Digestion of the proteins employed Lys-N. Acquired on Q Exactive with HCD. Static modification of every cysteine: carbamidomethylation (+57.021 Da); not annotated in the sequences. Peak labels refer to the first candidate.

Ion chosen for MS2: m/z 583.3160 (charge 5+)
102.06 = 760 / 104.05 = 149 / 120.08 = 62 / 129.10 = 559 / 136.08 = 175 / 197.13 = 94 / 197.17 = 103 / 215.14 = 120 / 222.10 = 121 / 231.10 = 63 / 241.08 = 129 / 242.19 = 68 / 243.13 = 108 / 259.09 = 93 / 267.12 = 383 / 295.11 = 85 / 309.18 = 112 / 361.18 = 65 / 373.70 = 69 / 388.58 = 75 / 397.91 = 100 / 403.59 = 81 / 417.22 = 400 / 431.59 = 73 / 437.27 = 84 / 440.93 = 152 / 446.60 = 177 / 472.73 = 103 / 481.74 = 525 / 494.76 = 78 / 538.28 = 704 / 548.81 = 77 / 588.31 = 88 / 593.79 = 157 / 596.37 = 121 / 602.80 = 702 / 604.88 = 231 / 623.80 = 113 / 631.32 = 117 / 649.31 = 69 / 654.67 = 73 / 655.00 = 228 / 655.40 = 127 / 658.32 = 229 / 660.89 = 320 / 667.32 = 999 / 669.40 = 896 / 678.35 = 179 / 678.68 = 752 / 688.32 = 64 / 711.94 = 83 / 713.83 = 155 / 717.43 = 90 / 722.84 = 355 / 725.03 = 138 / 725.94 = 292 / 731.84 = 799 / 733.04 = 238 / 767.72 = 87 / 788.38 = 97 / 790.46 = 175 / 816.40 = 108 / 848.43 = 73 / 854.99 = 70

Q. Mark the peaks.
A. 309.18 y5 2+; 373.70 y6 2+; 417.22 y7 2+; 481.74 y8 2+; 538.28 y9 2+; 602.80 y10 2+; 667.32 y11 2+; 731.84 y12 2+; 788.38 y13 2+; 725.03 y18 3+; 767.72 y19 3+; 848.43 y21 3+; 242.19 b2; 604.88 b10 2+; 403.59 b10 3+; 669.40 b11 2+; 446.60 b11 3+; 725.94 b12 2+; 790.46 b13 2+; 854.99 b14 2+; 816.40 y7-NH3; 472.73 y8-H2O 2+; 593.79 y10-H2O 2+; 658.32 y11-H2O 2+; 722.84 y12-H2O 2+; 596.37 b10-NH3 2+; 660.89 b11-NH3 2+; 717.43 b12-NH3 2+; 215.14 internal-EL-CO; 231.10 internal-EE-CO; 241.08 internal-EE-H2O; 243.13 internal-EL; 259.09 internal-EE; 102.06 imm E

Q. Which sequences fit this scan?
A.
- KIKELQARIQELEEELESERQARS (prob. 0.99)

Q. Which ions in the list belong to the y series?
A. y5, y6, y7, y8, y9, y10, y11, y12, y13, y18, y19 and y21.

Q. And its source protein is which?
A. Paramyosin (A0A1I8JI03), residues 1133 to 1156 (shared; other genes: 3).